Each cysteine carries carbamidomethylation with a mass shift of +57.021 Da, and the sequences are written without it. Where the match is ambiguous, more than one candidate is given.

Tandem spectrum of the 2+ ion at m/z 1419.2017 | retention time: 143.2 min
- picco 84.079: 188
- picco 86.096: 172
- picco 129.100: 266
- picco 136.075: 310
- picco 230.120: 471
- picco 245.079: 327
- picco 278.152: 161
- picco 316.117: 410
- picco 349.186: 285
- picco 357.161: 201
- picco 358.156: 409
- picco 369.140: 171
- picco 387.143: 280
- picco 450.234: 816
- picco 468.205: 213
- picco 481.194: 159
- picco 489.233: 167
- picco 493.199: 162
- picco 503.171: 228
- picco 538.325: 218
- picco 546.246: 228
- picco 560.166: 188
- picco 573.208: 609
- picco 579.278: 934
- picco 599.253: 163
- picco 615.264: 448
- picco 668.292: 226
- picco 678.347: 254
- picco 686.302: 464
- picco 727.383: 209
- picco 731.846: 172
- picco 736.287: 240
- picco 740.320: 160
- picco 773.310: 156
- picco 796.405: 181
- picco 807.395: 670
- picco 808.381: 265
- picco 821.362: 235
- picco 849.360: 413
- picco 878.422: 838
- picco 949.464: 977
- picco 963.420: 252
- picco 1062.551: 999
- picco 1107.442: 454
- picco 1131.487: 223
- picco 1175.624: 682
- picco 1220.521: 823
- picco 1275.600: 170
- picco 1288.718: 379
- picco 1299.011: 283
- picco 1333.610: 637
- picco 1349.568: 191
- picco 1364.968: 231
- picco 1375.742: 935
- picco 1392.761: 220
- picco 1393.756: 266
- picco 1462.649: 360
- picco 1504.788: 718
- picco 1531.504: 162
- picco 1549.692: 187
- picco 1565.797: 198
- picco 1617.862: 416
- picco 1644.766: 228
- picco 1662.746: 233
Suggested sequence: IDEAADAYEELLESIILAAEVETAMK
Confidence: 99%
Mods: none
Error: -1.8 ppm
Matched intensity: 66%
Backbone bonds with an ion: 19 of 25
From protein: A-type ATP synthase subunit D (atpD, I3R1D4)
Observed mass: 2836.389 Da
Stretches of unproven order: I1-E3, A4-D6, M25-K26
Assigned peaks: 278.152 y2; 349.186 y3; 450.234 y4; 579.278 y5; 678.347 y6; 807.395 y7; 878.422 y8; 949.464 y9; 1062.551 y10; 1175.624 y11; 1288.718 y12; 1375.742 y13; 1504.788 y14; 1617.862 y15; 358.156 b3; 615.264 b6; 686.302 b7; 849.360 b8; 1107.442 b10; 1220.521 b11; 1333.610 b12; 1462.649 b13; 1549.692 b14; 1662.746 b15; 129.100 y1-H2O; 668.292 b7-H2O; 1644.766 b15-H2O; 821.362 a8; 84.079 imm(K-NH3); 86.096 imm(L/I); 136.075 imm(Y)

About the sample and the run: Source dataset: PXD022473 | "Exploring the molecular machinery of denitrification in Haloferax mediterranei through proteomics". The sample material stems from Haloferax mediterranei ATCC 33500. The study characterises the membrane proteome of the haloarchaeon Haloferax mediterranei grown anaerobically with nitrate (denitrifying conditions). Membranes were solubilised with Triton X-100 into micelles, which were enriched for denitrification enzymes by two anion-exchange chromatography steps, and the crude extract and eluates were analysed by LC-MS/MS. Experimental condition: strain: R-4 (ATCC 33500); material: membrane fraction (detergent micelles); genotype: wild type; treatment: anaerobic with 50 mM nitrate (denitrifying); time: 6 days anaerobic incubation; medium: 20% salt water with 0.5% yeast extract; extract: Triton X-100 solubilised membrane proteins; method: reversed-phase peptide LC, positive ESI QTOF, Auto MS/MS. Enzyme: trypsin. Fragmentation was done with CID.